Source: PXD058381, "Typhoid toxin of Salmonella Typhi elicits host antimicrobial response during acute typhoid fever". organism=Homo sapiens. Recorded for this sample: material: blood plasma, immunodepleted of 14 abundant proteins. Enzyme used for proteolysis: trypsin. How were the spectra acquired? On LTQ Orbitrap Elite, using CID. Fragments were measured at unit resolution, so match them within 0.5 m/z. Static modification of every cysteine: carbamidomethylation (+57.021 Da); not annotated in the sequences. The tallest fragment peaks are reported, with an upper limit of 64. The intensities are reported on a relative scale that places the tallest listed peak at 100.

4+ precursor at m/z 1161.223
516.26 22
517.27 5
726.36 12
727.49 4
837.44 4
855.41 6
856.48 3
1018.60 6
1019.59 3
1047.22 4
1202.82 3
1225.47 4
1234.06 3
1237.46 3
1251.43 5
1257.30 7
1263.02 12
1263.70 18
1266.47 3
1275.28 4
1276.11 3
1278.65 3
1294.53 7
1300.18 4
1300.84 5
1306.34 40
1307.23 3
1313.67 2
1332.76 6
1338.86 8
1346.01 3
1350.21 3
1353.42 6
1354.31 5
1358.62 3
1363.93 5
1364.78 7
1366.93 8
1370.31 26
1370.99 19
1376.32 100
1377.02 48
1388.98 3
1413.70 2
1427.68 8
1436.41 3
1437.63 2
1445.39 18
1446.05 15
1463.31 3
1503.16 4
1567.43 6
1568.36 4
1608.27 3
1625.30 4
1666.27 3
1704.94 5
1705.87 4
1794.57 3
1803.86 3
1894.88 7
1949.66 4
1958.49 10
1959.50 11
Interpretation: HLVCN[+0.9840]GDQDCLDGSDEDDCEDVRAIDEDCSQYEPIPGSQK
Certainty: speculative, 15%
Could also be: HLVCNGDQDCLDGSDEDDCEDVRAIDEDCSQYEPIPGSQK via the M+1 peak [speculative, 15%]; HLVCNGDQDCLDGSDEDDCEDVR[+0.9840]AIDEDCSQYEPIPGSQK [speculative, 5%]; none of these [fair, 65%]
Precursor neutral mass: 4640.863 Da
Peak labels under the best match:
516.26: y5
517.27: y5 M+1
726.36: y7
727.49: y7 M+1
837.44: y8-H2O
855.41: y8
856.48: y8 M+1
1018.60: y9
1019.59: y9 M+1
1263.02: b32 3+
1306.34: b33 3+
1313.67: b11
1353.42: b23 2+
1370.31: b35-H2O 3+
1376.32: b35 3+
1388.98: b24 2+
1413.70: y24 2+
1427.68: b37 3+
1445.39: b25 2+
1503.16: b26 2+
1625.30: b28 2+
1958.49: b33 2+